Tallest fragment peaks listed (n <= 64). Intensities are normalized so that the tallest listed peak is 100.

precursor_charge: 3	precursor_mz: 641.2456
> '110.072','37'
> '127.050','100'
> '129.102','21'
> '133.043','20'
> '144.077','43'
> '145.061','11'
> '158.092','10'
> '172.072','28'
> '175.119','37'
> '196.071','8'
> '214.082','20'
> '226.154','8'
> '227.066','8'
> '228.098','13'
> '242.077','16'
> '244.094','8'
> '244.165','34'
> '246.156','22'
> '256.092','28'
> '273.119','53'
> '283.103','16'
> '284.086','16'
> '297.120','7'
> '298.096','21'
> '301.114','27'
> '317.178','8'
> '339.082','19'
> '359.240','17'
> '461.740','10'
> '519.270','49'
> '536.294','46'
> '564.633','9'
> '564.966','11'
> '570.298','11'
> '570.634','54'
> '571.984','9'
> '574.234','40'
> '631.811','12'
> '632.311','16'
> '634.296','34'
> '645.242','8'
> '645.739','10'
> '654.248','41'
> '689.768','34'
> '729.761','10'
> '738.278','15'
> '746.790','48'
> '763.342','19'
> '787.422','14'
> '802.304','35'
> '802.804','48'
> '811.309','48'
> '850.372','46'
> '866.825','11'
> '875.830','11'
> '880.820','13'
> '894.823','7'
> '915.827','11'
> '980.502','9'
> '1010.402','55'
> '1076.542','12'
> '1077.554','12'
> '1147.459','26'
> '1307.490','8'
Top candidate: [Carbamidomethyl]-NEENAC[Carbamidomethyl]HC[Carbamidomethyl]SEDC[Carbamidomethyl]LAR
Assignment confidence: 80%
Annotated peaks: y1 175.119 | y2 246.156 | y3 359.240 | y4 519.270 | y5 634.296 | y6 763.342 | y7 850.372 | y8 1010.402 | y9 1147.459 | y9++ 574.234 | y10 1307.490 | y10++ 654.248 | y11++ 689.768 | y12++ 746.790 | y13++ 811.309 | y14++ 875.830 | b1 172.072 | b2 301.114 | y1-NH3 158.092 | y10-H2O++ 645.242 | y10-NH3++ 645.739 | y12-NH3++ 738.278 | y13-H2O++ 802.304 | y13-NH3++ 802.804 | y14-H2O++ 866.825 | b2-H2O 283.103 | b2-NH3 284.086 | a1 144.077 | a2 273.119 | internal-EN 244.094 | internal-C[Carbamidomethyl]H 298.096 | imm H 110.072 | imm C(cam) 133.043

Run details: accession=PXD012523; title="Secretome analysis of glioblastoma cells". Material from Homo sapiens was analysed. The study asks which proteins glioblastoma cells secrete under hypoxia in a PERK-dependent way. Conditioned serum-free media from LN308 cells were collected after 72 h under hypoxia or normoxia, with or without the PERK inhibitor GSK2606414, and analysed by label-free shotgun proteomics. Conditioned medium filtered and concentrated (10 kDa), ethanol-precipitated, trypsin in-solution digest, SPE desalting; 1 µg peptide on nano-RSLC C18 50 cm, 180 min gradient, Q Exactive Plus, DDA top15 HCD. Conditions of this sample: strain: LN308 glioblastoma cell line; material: conditioned medium (secretome); medium: serum-free DMEM; extract: ethanol-precipitated proteins, tryptic digest. Digestion enzyme: trypsin. How were the ions fragmented? By HCD.